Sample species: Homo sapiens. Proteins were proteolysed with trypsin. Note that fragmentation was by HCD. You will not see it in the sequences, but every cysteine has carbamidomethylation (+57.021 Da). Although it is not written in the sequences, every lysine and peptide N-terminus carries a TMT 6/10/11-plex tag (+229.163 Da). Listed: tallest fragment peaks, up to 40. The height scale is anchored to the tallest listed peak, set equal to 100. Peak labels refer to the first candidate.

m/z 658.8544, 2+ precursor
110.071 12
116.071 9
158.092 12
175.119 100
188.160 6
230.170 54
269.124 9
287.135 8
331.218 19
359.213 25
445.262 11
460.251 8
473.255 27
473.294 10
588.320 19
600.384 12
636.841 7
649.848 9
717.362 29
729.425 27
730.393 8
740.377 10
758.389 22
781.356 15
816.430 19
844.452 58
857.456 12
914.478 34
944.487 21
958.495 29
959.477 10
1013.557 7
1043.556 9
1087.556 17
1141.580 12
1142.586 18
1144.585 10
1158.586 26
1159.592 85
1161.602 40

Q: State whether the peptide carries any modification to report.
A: No modification to report.

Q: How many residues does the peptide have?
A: Residue count: 10.

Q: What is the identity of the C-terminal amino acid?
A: It is arginine (R).

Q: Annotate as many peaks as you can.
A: 158.092 [y1-NH3]; 175.119 [y1]; 230.170 [intact tag]; 287.135 [y2-NH3]; 331.218 [a1]; 359.213 [b1]; 445.262 [a2]; 460.251 [y4]; 473.255 [b2]; 649.848 [precursor-H2O++]; 730.393 [a5]; 740.377 [b5-H2O]; 758.389 [b5]; 844.452 [y8]; 857.456 [b6]; 914.478 [b7]; 958.495 [y9]; 1142.586 [b9]

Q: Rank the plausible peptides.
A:
  ENPSTVGVER [almost certain, 99%]

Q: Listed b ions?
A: b1, b2, b5, b6, b7 and b9.

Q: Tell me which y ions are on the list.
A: y1, y4, y8 and y9.

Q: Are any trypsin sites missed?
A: No.

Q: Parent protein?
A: Exonuclease 1 (EXO1, Q9UQ84), residues 392 to 401.